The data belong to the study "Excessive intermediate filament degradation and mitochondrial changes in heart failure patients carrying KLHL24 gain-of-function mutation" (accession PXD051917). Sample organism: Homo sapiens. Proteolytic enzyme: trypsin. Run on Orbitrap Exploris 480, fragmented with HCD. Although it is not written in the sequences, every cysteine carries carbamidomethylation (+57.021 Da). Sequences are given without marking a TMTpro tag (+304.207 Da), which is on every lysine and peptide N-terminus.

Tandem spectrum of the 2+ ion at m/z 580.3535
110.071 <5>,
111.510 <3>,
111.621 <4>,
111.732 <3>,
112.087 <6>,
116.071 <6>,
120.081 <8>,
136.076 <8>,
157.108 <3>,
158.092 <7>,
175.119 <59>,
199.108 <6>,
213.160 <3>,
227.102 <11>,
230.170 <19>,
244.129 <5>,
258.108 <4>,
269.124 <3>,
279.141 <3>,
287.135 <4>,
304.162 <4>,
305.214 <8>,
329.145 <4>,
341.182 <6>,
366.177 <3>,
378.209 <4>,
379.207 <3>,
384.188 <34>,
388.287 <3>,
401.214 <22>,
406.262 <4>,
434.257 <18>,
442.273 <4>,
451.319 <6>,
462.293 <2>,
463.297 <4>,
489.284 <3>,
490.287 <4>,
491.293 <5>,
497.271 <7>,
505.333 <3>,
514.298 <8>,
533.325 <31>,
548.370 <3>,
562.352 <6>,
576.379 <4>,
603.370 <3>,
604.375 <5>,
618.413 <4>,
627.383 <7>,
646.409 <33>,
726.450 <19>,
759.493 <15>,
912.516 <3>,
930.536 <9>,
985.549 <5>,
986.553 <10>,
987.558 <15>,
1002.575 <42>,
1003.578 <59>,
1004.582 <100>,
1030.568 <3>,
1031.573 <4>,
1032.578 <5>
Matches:
#1 EVILPER (0.50)
#2 EVIIPER (0.50)
Leucine and isoleucine cannot be told apart here.
Observed mass: 1158.692 Da
Identified fragments (first sequence): 175.119 -> y1, 304.162 -> y2, 401.214 -> y3, 514.298 -> y4, 627.383 -> y5, 726.450 -> y6, 434.257 -> b1, 533.325 -> b2, 646.409 -> b3, 759.493 -> b4, 157.108 -> y1-H2O, 158.092 -> y1-NH3, 287.135 -> y2-NH3, 384.188 -> y3-NH3, 497.271 -> y4-NH3, 406.262 -> a1, 505.333 -> a2, 618.413 -> a3, 112.087 -> imm R-NH3, 305.214 -> tag ion